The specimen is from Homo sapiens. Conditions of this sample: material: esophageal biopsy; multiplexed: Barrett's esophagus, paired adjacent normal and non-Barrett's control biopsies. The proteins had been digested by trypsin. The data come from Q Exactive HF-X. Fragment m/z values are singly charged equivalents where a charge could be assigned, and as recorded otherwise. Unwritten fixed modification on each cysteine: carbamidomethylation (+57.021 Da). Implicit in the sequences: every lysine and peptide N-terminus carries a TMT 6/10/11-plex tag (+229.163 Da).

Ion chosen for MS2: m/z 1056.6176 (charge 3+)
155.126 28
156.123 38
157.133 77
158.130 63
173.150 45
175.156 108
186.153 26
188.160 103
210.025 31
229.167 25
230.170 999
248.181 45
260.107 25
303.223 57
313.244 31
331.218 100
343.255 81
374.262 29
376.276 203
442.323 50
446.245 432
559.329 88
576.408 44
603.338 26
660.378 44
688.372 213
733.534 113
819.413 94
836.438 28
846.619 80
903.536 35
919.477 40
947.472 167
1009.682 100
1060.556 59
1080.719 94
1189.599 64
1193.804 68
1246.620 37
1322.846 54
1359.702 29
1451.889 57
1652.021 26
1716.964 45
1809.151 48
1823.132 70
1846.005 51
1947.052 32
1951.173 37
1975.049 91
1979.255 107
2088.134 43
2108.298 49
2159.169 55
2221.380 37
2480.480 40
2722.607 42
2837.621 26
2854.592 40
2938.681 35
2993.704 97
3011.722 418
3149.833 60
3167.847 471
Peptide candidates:
1. TDLEMQIEGLKEELAYLKK	0.99
Chemical formula: C132[13C]16H247N27[15N]4O41S | Calculated mass: 3166.8335 Da | Precursor mass error: -0.8 ppm | Bonds covered: 18 of 18 | From protein: Keratin, type I cytoskeletal 19 (KRT19, P08727) | Protein positions: 198-216 | Protein's organism: Homo sapiens | Neutral mass: 3166.831 Da
Fragment matches:
230.170 whole tag
260.107 internal MQ
303.223 a1
331.218 b1
376.276 y1
446.245 b2
559.329 b3
660.378 a4
688.372 b4
733.534 y2
819.413 b5
846.619 y3
919.477 a6
947.472 b6
1009.682 y4
1060.556 b7
1080.719 y5
1189.599 b8
1193.804 y6
1246.620 b9
1322.846 y7
1359.702 b10
1451.889 y8
1716.964 b11
1809.151 y9
1846.005 b12
1947.052 a13
1975.049 b13
1979.255 y11
2088.134 b14
2108.298 y12
2159.169 b15
2221.380 y13
2480.480 y15
2722.607 y17
2837.621 y18
3167.847 parent